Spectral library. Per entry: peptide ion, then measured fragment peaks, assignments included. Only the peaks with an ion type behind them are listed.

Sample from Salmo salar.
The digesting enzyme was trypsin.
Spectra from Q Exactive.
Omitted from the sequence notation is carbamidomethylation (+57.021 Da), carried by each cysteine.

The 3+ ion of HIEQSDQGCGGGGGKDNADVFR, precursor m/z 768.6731
175.119	21	y1
223.155	100	a2
251.150	64	b2
305.159	6	y2-NH3
322.186	13	y2
362.182	29	b3-H2O
421.255	57	y3
448.199	8	b8++
508.251	12	b4
536.281	12	y4
596.788	9	y12++
607.318	9	y5
625.300	16	y13++
710.311	21	b6
721.359	40	y6
733.830	16	y15++
789.342	22	y16-NH3++
797.848	12	y16++
836.390	38	y7
895.387	8	b8
954.399	12	y19-NH3++
1021.505	12	y9
1078.531	15	y10
1135.544	16	y11
1192.568	14	y12
1249.591	33	y13
1409.632	8	y14
1466.645	13	y15
P(correct): 99%